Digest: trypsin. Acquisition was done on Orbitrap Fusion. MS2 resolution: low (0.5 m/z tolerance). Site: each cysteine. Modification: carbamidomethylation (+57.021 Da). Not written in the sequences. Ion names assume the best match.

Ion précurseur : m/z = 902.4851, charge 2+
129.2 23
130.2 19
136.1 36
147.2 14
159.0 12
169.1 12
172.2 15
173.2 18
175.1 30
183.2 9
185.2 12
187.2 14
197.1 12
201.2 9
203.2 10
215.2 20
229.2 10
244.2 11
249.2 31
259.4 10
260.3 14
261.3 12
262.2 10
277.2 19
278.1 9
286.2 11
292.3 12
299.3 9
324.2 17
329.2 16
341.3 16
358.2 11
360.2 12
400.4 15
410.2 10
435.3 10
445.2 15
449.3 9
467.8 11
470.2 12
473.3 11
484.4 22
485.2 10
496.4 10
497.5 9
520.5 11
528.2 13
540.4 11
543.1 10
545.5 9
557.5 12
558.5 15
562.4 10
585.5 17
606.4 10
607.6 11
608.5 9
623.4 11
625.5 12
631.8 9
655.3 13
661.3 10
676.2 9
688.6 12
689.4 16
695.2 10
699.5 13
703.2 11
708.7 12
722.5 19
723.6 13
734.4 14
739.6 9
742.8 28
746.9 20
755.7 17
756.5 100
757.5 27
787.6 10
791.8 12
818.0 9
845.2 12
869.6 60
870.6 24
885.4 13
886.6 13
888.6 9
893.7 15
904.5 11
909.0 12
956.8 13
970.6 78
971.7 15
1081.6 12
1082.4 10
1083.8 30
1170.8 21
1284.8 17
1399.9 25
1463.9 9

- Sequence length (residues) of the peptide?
  Number of residues: 16.

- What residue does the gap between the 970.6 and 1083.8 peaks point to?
  Taking the difference yields 113.2, in agreement with leucine or isoleucine (L/I), residue mass 113.1.

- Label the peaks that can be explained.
  175.1 is y1; 484.4 is y4; 585.5 is y5; 699.5 is y6; 756.5 is y7; 869.6 is y8; 970.6 is y9; 1083.8 is y10; 1170.8 is y11; 1284.8 is y12; 1399.9 is y13; 277.2 is b2; 520.5 is b4; 249.2 is a2; 606.4 is a5; 893.7 is prec-H2O++; 136.1 is immonium Y; 757.5 is y7 M+1; 870.6 is y8 M+1; 971.7 is y9 M+1

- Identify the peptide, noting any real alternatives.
  IYQDNSLTIGNTPLVR - very high, 99%

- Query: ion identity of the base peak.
  m/z 756.5, ion y7, the last 7 residues (GNTPLVR), charge 1+.